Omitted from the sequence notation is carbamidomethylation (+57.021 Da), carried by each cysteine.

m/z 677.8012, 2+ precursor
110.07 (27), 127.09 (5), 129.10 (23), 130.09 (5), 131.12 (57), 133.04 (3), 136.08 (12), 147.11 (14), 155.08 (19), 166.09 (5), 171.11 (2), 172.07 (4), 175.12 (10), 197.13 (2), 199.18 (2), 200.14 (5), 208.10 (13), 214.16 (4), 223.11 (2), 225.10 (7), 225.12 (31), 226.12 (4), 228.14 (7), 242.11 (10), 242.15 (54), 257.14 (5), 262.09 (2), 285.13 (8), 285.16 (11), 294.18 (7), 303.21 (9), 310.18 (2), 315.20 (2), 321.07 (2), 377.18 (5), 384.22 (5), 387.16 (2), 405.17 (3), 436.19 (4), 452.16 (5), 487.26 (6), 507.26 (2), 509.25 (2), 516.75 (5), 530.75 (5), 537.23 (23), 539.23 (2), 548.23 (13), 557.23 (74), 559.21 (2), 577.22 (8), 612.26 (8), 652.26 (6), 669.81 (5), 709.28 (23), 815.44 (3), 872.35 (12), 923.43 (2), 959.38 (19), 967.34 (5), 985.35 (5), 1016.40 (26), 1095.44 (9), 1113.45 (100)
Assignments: y1 147.11; y3 436.19; y4 537.23; y5 652.26; y6 709.28; y7 872.35; y8 959.38; y9 1016.40; y10 1113.45; y10 2+ 557.23; b2 242.15; y1-H2O 129.10; y1-NH3 130.09; y10-H2O 1095.44; y10-H2O 2+ 548.23; y11-H2O 2+ 612.26; b2-NH3 225.12; a2 214.16; internal-PG-CO 127.09; internal-PG 155.08; internal-PGS 242.11; internal-TC 262.09; internal-PGSY 405.17; internal-PGSYGD 577.22; Imm-C(cam) 133.04; Imm-Y 136.08
Suggested sequence: IQPGSYGDTCEK [secure]
PTMs: only the fixed ones
Formula: C56H87N15O22S
Monoisotopic mass: 1353.5871 Da
Intensity explained: 67%
Bond coverage: 9 of 11
Protein match: Integrin beta-3 (ITGB3, P05106)
Position in protein: 615-626
Measured neutral mass: 1353.588 Da
Residues whose order the peaks leave open: I1-Q2, C10-E11

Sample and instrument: The sample was taken from Homo sapiens. Experimental condition: material: peripheral blood mononuclear cell nuclear extract; treatment: none (nuclear proteome); extract: nuclear extract, FASP digest; method: label-free, SAX fractionation; fraction: SAX pH 11. For these spectra the fragmentation method was HCD.